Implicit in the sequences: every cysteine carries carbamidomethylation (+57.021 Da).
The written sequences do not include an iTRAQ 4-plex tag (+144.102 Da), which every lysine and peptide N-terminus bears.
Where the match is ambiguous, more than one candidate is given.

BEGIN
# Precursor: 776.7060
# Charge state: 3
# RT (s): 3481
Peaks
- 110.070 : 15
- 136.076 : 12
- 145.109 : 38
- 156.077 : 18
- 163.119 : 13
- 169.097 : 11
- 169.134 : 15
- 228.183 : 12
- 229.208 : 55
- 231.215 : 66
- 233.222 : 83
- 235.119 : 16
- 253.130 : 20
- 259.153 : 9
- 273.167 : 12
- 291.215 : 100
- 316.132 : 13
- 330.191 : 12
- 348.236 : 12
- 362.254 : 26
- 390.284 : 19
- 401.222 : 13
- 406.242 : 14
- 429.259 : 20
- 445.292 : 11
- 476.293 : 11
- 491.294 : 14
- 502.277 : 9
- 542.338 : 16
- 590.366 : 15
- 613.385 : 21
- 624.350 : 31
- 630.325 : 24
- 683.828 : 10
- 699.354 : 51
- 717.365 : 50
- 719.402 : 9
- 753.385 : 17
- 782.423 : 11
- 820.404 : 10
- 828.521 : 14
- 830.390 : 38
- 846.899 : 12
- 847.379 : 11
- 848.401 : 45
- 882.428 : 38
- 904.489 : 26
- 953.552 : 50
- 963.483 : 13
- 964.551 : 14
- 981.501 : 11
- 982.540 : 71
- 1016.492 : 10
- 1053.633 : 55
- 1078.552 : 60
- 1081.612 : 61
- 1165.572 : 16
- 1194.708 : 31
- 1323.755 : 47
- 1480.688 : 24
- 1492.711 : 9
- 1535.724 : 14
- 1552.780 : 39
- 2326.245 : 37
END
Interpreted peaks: 145.109: cleaved tag, 273.167: b1, 291.215: y1, 316.132: internal SMP, 401.222: b2, 406.242: y2, 502.277: b3, 624.350: y4, 630.325: b4, 683.828: y11-NH3 2+, 699.354: b5-H2O, 717.365: b5, 753.385: y5, 820.404: a6, 830.390: b6-H2O, 848.401: b6, 882.428: y6, 963.483: y7-H2O, 981.501: y7, 1016.492: b8, 1078.552: y8, 1165.572: y9, 1480.688: y12
Likeliest peptide: QQTQSMPAM[+15.9949]SPVEEFADK (confidence 99%)
Mods: oxidation on M9
Elemental formula: C93[13C]6H158N24[15N]2O34S2
Monoisotopic mass: 2327.1017 Da
Bonds covered: 15 of 17
Observed mass: 2327.096 Da
Order not shown by the fragments: P7-A8, F15-A16

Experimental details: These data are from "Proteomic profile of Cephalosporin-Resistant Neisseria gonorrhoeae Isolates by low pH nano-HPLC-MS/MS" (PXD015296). This one is from Neisseria gonorrhoeae. The study compares the whole-cell proteomes of three extended-spectrum cephalosporin-resistant Neisseria gonorrhoeae clinical isolates with the susceptible reference strain ATCC 49226 to explore resistance mechanisms. All four strains were labelled with iTRAQ 4plex, mixed, and fractionated by high-pH reversed-phase chromatography before low-pH nano-LC-MS/MS. Experimental condition: material: cells; medium: GC agar; time: 20 h growth; extract: whole-cell lysate, tryptic peptides; itraq channels: reference strain ATCC 49226 (114) and three cephalosporin-resistant clinical isolates (115, 116, 117). Protease for the digest: trypsin. What were the spectra measured on? Q Exactive.